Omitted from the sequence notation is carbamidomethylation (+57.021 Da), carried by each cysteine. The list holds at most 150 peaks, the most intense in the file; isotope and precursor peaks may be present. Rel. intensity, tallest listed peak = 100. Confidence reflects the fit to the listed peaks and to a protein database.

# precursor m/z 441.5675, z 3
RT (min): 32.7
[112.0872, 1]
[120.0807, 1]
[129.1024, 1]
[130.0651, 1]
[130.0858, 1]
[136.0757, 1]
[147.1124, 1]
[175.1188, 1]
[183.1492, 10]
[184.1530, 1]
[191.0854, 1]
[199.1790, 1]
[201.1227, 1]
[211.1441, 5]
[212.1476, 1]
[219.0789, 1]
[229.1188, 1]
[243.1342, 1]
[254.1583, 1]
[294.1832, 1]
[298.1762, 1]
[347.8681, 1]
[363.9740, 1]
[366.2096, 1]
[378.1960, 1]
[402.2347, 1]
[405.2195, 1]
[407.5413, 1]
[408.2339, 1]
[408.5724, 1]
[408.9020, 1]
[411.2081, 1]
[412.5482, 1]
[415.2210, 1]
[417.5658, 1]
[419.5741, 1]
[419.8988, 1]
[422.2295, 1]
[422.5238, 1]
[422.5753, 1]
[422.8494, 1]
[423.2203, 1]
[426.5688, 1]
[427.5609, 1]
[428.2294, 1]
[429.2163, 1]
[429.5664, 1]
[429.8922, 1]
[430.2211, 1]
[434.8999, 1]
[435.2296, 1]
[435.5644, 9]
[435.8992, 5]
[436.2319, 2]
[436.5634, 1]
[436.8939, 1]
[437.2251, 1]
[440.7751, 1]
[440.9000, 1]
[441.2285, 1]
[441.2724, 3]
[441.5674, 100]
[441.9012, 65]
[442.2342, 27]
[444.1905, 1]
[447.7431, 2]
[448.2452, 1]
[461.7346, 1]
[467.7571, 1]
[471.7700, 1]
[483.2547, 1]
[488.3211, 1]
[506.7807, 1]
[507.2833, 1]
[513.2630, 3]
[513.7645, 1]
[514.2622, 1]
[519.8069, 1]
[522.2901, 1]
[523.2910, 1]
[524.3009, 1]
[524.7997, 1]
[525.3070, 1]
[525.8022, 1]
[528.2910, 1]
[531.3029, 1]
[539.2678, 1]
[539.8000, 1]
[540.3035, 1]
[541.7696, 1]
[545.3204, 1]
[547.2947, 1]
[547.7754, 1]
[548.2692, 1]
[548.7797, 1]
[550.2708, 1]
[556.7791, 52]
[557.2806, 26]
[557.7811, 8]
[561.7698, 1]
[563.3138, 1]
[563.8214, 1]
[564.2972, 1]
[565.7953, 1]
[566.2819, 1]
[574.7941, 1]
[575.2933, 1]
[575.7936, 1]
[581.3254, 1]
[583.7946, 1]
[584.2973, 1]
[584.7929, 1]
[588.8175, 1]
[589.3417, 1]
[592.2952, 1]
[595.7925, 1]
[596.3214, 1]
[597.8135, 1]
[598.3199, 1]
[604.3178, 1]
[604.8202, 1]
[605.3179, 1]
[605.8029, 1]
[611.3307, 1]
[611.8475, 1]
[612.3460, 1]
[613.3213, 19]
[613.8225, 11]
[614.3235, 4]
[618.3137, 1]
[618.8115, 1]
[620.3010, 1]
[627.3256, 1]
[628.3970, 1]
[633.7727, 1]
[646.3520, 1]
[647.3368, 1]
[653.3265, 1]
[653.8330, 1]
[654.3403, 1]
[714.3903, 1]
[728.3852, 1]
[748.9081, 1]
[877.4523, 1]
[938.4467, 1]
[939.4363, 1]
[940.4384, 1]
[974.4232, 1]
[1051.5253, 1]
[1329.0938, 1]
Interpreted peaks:
175.1188: y1 +R
545.3204: y4 +VRD
366.2096: y6^2+ +SV
447.7431: y7^2+ +Y
513.2630: y8^2+ +M
556.7791: y9^2+ +S
613.3213: y10^2+ +L
211.1441: b2 +PL
298.1762: b3 +S
429.2163: b4 +M
877.4523: b8
574.7941: b10^2+ +RD
528.2910: y4-NH3
714.3903: y6-NH3
547.7754: y9-H2O^2+
548.2692: y9-NH3^2+
604.3178: y10-H2O^2+
411.2081: b4-H2O
566.2819: b10-NH3^2+
183.1492: a2
435.5644: precursor-H2O^3+
441.5674: precursor^3+
191.0854: SM-CO internal
201.1227: LS internal
219.0789: SM internal
112.0872: imm(R-NH3)
136.0757: imm(Y)
184.1530: a2 M+1
212.1476: b2 M+1
435.8992: precursor-H2O^3+ M+1
436.2319: precursor-H2O^3+ M+2
436.5634: precursor-H2O^3+ M+3
441.9012: precursor^3+ M+1
442.2342: precursor^3+ M+2
448.2452: y7^2+ M+1
513.7645: y8^2+ M+1
514.2622: y8^2+ M+2
557.2806: y9^2+ M+1
557.7811: y9^2+ M+2
575.2933: b10^2+ M+1
575.7936: b10^2+ M+2
604.8202: y10-H2O^2+ M+1
605.3179: y10-H2O^2+ M+2
613.8225: y10^2+ M+1
614.3235: y10^2+ M+2
Call: PLSMYSVVRDR
Conf.: 99%
PTMs: none
Theoretical neutral mass: 1321.6813 Da
Mass error: -0.4 ppm
Order taken from the database: S6-V7, R9-D10

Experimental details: Sample details: run type: standard. Note that fragmentation was by HCD. Material: synthetic peptides.